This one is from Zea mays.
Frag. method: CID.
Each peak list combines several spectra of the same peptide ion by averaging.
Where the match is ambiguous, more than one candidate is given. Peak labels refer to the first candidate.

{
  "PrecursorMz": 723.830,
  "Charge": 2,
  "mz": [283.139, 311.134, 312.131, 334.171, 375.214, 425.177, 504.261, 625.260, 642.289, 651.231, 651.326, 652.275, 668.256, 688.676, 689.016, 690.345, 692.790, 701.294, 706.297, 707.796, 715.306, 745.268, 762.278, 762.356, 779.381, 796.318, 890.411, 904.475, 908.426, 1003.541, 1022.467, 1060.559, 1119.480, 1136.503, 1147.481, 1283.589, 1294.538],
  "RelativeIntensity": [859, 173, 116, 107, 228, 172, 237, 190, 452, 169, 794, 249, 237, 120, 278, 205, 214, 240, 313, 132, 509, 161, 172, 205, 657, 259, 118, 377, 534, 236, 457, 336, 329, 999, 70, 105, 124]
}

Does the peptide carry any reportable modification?
No, there is none to report.

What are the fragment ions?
[(375.214, "y(3)"), (504.261, "y(4)"), (651.326, "y(5)"), (779.381, "y(6)"), (908.426, "y(7)"), (1022.467, "y(8)"), (1136.503, "y(9)"), (1283.589, "y(10)"), (642.289, "y(10)++"), (311.134, "b(2)"), (425.177, "b(3)"), (668.256, "b(5)"), (796.318, "b(6)"), (762.356, "y(6)-NH3"), (890.411, "y(7)-H2O"), (1119.480, "y(9)-NH3"), (651.231, "b(5)-NH3"), (283.139, "a(2)"), (715.306, "precursor-NH3++")]

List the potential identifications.
YFNNEQFEVEK
Confidence: 99%

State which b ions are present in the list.
b2, b3, b5 and b6.

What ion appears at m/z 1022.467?
The ion y(8) accounts for m/z 1022.467: the last 8 residues (NEQFEVEK), charge 1+.

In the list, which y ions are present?
y3, y4, y5, y6, y7, y8, y9 and y10.